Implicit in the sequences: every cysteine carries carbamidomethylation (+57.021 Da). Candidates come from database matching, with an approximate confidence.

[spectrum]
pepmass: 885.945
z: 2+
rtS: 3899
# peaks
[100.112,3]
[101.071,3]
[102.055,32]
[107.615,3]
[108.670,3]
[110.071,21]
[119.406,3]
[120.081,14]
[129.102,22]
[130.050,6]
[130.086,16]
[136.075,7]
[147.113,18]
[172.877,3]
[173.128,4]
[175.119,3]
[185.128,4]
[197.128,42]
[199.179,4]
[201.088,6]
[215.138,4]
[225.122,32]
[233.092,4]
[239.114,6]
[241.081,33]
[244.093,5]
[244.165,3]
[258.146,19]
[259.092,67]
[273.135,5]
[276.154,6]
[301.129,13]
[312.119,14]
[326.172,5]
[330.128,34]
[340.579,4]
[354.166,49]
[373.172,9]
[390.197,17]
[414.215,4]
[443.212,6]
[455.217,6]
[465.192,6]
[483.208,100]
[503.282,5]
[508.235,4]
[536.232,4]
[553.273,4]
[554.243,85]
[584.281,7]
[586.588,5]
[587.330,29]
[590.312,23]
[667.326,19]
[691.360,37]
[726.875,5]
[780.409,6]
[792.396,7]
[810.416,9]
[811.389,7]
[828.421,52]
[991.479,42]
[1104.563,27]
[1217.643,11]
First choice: [Gln->pyro-Glu]-QIEEALLYHTSLNEK
ID confidence: 99%
PTMs: cyclisation to pyroglutamate on the N-terminus | Theoretical neutral mass: 1769.8836 Da | Explained intensity: 88% | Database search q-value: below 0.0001 | From protein: Oligopeptide/dipeptide ABC transporter, ATP-binding protein domain (HMPREF9195_01697, A0AA87TFU5) | Order taken from the database: Q1-I2
Peak labels:
101.071	imm(Q)
102.055	imm(E)
110.071	imm(H)
129.102	y1-H2O
130.086	y1-NH3
136.075	imm(Y)
147.113	y1
185.128	internal AL
197.128	a2
201.088	internal EA
225.122	b2
239.114	internal HT
241.081	internal EE-H2O
244.093	internal NE
258.146	y2-H2O
259.092	internal EE
273.135	internal YH-CO
276.154	y2
301.129	internal YH
312.119	internal EEA-H2O
326.172	a3
330.128	internal EEA
354.166	b3
373.172	y3-NH3
390.197	y3
443.212	internal IEEA
465.192	b4-H2O
483.208	b4
503.282	y4
536.232	b5-H2O
554.243	b5
590.312	y5
667.326	b6
691.360	y6
780.409	b7
810.416	y7-H2O
811.389	y7-NH3
828.421	y7
991.479	y8
1104.563	y9
1217.643	y10

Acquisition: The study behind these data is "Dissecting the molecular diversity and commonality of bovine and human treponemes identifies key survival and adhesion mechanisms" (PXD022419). Digestion: trypsin. Run on Q Exactive.